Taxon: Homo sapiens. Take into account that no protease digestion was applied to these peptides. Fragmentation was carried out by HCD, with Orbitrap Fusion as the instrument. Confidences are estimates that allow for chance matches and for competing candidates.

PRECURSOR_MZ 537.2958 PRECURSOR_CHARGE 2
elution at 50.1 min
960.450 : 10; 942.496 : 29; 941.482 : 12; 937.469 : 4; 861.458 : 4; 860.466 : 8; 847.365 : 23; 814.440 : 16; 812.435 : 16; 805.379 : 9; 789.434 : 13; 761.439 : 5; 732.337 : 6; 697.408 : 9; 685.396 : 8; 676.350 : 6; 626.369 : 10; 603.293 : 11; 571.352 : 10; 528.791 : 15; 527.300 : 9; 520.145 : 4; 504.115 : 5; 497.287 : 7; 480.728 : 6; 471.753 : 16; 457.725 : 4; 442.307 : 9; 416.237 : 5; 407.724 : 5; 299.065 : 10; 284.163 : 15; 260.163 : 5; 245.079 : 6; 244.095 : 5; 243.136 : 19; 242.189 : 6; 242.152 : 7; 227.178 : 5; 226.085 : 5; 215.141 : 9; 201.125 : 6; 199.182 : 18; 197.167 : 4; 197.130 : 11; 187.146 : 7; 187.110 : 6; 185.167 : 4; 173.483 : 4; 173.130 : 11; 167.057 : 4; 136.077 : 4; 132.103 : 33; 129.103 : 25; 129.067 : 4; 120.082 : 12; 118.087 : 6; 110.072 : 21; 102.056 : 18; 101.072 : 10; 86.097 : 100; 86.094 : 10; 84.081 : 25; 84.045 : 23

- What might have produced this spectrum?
  KISIENEQL
Estimated confidence: 99%

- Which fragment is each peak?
  132.10 = y1, 260.16 = y2, 242.19 = b2, 442.31 = b4, 571.35 = b5, 685.40 = b6, 814.44 = b7, 407.72 = b7^2, 942.50 = b8, 471.75 = b8^2, 242.15 = y2-H2O, 243.14 = y2-NH3, 528.79 = precursor-NH3^2, 84.05 = immonium E-H2O, 84.08 = immonium K-NH3, 86.10 = immonium L/I, 101.07 = immonium Q, 102.06 = immonium E

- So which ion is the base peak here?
  The ion at m/z 86.097 is immonium L/I, corresponding to the immonium ion of leucine or isoleucine.

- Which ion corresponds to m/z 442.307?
  m/z 442.307 is b4: the first 4 residues (KISI), charge 1+.